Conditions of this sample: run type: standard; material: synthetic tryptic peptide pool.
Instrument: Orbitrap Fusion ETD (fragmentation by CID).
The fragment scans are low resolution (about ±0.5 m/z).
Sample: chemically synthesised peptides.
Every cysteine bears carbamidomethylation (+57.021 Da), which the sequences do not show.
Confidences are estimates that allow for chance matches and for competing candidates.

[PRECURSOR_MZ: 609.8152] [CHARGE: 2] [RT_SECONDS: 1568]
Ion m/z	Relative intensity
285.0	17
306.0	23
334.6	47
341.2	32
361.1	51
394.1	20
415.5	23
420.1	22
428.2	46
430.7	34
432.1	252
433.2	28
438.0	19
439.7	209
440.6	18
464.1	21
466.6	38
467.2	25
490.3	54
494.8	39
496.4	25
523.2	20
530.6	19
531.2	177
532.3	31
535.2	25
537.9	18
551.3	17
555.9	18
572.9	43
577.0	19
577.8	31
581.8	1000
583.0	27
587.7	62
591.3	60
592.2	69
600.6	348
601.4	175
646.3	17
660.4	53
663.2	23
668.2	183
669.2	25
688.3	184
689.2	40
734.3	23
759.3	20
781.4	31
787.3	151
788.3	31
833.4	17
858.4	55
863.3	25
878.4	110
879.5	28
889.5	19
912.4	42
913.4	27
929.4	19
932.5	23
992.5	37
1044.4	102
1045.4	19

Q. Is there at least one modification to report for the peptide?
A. Yes (cyclisation to pyroglutamate on the N-terminus).

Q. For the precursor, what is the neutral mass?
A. Taking the proton mass 1.00728 off the m/z and then multiplying by 2 gives 1217.616 Da.

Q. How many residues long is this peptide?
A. Its length is 11 residues.

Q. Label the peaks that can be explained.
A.
mz,ion
334.6,y6(2+)
341.2,b3
361.1,y3
420.1,b4-18
432.1,y4
433.2,y4 M+1
439.7,y8(2+)
490.3,y9(2+)
531.2,y5
532.3,y5 M+1
600.6,precursor-18(2+)
668.2,y6
669.2,y6 M+1
688.3,b6
689.2,b6 M+1
759.3,a7
781.4,y7
787.3,b7
788.3,b7 M+1
858.4,b8
878.4,y8
879.5,y8 M+1
912.4,b9-17
913.4,b9-17 M+1
929.4,b9
1044.4,b10
1045.4,b10 M+1

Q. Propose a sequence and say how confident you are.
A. [Gln->pyro-Glu]-QQTPLHVAADR
Estimated probability: 99%
Alternatives: nothing close